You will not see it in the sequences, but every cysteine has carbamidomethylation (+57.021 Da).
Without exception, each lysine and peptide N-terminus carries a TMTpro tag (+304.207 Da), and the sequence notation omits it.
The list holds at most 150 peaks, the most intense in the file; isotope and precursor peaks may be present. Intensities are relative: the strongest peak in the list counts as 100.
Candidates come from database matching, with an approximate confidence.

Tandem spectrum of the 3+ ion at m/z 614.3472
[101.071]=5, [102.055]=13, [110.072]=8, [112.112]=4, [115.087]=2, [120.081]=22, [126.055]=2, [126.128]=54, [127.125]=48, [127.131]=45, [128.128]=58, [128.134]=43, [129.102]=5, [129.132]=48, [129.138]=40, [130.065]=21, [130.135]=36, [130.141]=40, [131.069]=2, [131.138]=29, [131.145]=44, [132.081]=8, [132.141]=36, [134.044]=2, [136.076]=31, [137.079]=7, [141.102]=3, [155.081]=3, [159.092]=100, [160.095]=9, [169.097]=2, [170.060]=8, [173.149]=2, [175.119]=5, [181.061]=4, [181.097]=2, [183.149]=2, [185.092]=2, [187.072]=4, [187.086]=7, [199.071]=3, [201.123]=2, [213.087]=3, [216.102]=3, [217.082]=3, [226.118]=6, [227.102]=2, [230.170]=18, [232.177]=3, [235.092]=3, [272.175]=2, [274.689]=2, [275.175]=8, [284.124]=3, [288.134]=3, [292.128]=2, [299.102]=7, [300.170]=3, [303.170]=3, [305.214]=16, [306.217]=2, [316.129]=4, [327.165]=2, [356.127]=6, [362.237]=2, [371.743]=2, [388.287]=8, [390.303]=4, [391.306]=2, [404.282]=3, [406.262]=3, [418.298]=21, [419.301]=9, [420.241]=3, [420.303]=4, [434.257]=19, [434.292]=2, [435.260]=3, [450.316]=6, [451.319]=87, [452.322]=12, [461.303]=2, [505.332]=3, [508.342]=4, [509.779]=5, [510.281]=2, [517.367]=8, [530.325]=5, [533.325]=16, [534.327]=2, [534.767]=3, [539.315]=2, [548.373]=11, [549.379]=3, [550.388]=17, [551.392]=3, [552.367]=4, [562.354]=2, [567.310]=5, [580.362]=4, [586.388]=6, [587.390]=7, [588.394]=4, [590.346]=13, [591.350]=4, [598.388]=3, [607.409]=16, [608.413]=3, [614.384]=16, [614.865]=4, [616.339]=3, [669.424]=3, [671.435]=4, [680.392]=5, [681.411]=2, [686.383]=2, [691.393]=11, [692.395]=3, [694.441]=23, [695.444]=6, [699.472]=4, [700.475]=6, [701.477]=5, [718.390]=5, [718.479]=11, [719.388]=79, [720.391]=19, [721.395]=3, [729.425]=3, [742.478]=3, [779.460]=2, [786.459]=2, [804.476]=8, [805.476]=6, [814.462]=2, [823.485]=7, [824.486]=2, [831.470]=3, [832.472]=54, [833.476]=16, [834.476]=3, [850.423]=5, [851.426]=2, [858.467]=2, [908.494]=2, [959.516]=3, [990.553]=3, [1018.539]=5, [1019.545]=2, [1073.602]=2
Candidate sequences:
* EVGELWESGVK (99%)
Modifications: only the fixed ones | Formula: C71[13C]14H135N15[15N]4O25 | Mass error: -1.6 ppm | Bond coverage: 10 of 10 | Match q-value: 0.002 | Observed mass: 1840.020 Da
Fragment matches: 451.319: y1; 550.388: y2; 607.409: y3; 694.441: y4; 823.485: y5; 434.257: b1; 533.325: b2; 590.346: b3; 719.388: b4; 832.472: b5; 434.292: y1-NH3; 814.462: b5-H2O; 406.262: a1; 505.332: a2; 562.354: a3; 691.393: a4; 804.476: a5; 187.072: internal GE; 199.071: internal ES-H2O; 217.082: internal ES; 272.175: internal LW-CO; 288.134: internal WE-CO; 300.170: internal LW; 316.129: internal WE; 102.055: imm(E); 159.092: imm(W); 305.214: intact tag; 126.128: tag reporter; 127.125: tag reporter; 127.131: tag reporter; 128.128: tag reporter; 128.134: tag reporter; 129.132: tag reporter; 129.138: tag reporter; 130.135: tag reporter; 130.141: tag reporter; 131.138: tag reporter; 131.145: tag reporter; 132.141: tag reporter; 160.095: imm(W) M+1; 306.217: intact tag M+1; 435.260: b1 M+1; 452.322: y1 M+1; 534.327: b2 M+1; 551.392: y2 M+1; 591.350: b3 M+1; 608.413: y3 M+1; 692.395: a4 M+1; 695.444: y4 M+1; 720.391: b4 M+1; 721.395: b4 M+2; 805.476: a5 M+1; 824.486: y5 M+1; 833.476: b5 M+1; 834.476: b5 M+2
Another precursor seems to contribute: IVPGAAATEIELAQR (3+), giving 175.119: y1; 517.367: b2; 616.339: y5; 729.425: y6; 742.478: b5; 858.467: y7; 959.516: y8

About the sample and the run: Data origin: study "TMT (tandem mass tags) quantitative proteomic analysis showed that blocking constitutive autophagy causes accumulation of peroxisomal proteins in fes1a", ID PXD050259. Organism(s): Arabidopsis thaliana. Experimental condition: material: seedlings; medium: MS solid medium. Proteins were subjected to digestion with trypsin. MS/MS on Q Exactive HF, fragmentation by HCD.